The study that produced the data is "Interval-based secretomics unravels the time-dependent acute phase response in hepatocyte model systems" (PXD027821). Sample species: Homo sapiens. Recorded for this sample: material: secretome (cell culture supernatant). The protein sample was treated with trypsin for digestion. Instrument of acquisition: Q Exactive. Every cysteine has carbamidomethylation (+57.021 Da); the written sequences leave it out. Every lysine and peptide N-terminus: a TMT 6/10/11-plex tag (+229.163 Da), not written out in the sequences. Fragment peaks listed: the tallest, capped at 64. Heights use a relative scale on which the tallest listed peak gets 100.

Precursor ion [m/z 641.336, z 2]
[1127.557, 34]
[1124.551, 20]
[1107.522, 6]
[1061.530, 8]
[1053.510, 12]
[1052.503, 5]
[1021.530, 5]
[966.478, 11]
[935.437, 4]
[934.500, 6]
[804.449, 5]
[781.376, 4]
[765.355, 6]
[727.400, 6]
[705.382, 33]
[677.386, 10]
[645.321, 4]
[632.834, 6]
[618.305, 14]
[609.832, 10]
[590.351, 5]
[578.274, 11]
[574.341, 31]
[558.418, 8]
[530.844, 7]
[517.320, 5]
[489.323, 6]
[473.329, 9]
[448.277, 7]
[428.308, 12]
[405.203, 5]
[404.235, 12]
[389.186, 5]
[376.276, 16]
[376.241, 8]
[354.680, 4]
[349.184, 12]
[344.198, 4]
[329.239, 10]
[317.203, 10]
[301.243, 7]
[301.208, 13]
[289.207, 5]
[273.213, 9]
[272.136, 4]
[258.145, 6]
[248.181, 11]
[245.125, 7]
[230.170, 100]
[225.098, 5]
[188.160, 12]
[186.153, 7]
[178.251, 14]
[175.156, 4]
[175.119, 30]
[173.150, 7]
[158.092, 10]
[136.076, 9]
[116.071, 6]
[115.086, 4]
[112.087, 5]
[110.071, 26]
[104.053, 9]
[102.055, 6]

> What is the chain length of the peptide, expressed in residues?
10 residues in total.

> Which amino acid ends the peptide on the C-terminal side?
Arginine, i.e. R.

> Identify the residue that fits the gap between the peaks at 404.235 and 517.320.
It works out to 113.085, which fits leucine or isoleucine (L/I) (residue mass 113.084).

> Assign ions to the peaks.
175.119 (y1+), 349.184 (y3+), 765.355 (y7+), 317.203 (b1+), 404.235 (b2+), 517.320 (b3+), 574.341 (b4+), 705.382 (b5+), 804.449 (b6+), 158.092 (y1-NH3+), 245.125 (y2-NH3+), 289.207 (a1+), 376.241 (a2+), 489.323 (a3+), 677.386 (a5+), 258.145 (int. SLG), 389.186 (int. SLGM), 102.055 (immonium E), 104.053 (immonium M), 112.087 (immonium R-NH3), 230.170 (cleaved tag)

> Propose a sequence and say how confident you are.
SSLGMVESSR
P(correct): 0.99

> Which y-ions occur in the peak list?
y1, y3 and y7.

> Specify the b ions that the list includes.
b1, b2, b3, b4, b5 and b6.